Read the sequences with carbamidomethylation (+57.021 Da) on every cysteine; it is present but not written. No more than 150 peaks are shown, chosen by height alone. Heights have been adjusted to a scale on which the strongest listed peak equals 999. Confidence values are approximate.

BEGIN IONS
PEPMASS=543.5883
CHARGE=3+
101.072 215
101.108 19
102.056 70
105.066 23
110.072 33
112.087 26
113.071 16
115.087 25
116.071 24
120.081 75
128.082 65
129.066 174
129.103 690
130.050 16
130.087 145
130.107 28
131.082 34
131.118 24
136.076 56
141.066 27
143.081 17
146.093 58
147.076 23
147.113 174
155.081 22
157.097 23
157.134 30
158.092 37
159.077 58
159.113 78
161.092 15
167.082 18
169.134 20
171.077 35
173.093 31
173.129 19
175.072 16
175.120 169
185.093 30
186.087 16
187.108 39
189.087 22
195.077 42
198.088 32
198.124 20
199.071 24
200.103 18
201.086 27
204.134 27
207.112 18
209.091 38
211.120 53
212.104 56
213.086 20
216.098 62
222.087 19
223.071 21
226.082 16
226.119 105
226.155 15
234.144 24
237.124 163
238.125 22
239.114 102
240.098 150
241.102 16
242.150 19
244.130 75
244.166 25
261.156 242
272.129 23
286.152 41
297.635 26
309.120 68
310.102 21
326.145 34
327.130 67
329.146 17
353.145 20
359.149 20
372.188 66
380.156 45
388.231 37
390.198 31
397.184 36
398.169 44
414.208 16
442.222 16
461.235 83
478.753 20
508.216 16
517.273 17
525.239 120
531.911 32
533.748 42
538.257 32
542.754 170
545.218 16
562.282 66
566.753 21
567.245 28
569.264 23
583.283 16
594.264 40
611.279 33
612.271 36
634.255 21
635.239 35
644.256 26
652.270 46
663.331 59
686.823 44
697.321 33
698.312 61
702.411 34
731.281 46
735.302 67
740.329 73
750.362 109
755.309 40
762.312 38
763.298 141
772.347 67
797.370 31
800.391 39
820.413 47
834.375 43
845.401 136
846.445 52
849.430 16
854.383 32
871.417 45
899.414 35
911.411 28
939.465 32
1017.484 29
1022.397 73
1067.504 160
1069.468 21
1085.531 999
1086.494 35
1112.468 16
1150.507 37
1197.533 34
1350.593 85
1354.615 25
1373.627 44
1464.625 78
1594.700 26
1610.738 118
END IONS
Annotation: none made
Hits: not identified

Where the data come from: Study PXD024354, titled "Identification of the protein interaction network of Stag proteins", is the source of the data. The sample analysed here came from Homo sapiens. Conditions of this sample: strain: HCT116 RAD21-mAID-mClover OsTIR1; material: chromatin-bound protein immunoprecipitate. Digested with trypsin. These spectra were measured on Q Exactive. Note that fragments of known charge are reported as if singly charged.